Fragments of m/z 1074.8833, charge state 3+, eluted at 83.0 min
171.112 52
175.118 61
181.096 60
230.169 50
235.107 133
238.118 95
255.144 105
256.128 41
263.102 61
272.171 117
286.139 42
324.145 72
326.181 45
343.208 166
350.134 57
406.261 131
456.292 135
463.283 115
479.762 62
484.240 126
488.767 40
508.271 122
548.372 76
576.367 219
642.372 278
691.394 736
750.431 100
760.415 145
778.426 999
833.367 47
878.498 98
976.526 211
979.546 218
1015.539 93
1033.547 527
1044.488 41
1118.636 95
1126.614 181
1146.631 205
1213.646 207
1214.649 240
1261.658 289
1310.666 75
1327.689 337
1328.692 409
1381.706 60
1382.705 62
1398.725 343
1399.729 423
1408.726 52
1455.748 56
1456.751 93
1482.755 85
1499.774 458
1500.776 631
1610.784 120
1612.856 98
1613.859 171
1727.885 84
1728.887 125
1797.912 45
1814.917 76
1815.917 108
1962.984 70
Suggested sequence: [TMTpro]-TGLDSPTGIDFSDITANSFTVHWIAPR, probability 0.99
Precursor error: -1.2 ppm; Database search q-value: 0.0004; From protein: Fibronectin (FN1, P02751); Position in protein: 1447-1473; Neutral mass: 3221.628 Da; Residues the ladder does not order: P6-T7, V21-H22
Fragment matches: 175.118 is y1, 272.171 is y2, 343.208 is y3, 456.292 is y4, 642.372 is y5, 878.498 is y7, 979.546 is y8, 1126.614 is y9, 1213.646 is y10, 1327.689 is y11, 1398.725 is y12, 1499.774 is y13, 1612.856 is y14, 1727.885 is y15, 1814.917 is y16, 406.261 is b1, 463.283 is b2, 576.367 is b3, 691.394 is b4, 778.426 is b5, 976.526 is b7, 1033.547 is b8, 1146.631 is b9, 1261.658 is b10, 1408.726 is b11, 1610.784 is b13, 255.144 is y2-NH3, 326.181 is y3-NH3, 1310.666 is y11-NH3, 1381.706 is y12-NH3, 1482.755 is y13-NH3, 760.415 is b5-H2O, 1015.539 is b8-H2O, 548.372 is a3, 750.431 is a5, 1118.636 is a9, 171.112 is internal-GL, 235.107 is internal-FS, 238.118 is internal-PTG-H2O, 256.128 is internal-PTG, 263.102 is internal-DF, 286.139 is internal-GLD, 324.145 is internal-HW, 350.134 is internal-DFS, 484.240 is internal-PTGID, 1214.649 is y10 13C, 1328.692 is y11 13C, 1382.705 is y12-NH3 13C, 1399.729 is y12 13C, 1500.776 is y13 13C, 1613.859 is y14 13C, 1728.887 is y15 13C, 1815.917 is y16 13C

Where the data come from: Sampled organism(s): Homo sapiens. Experimental condition: strain: IMR-90; material: lung fibroblast culture supernatant (secretome); method: TMT multiplexed, Orbitrap Fusion Lumos; extract: tryptic peptides. The protease here was trypsin.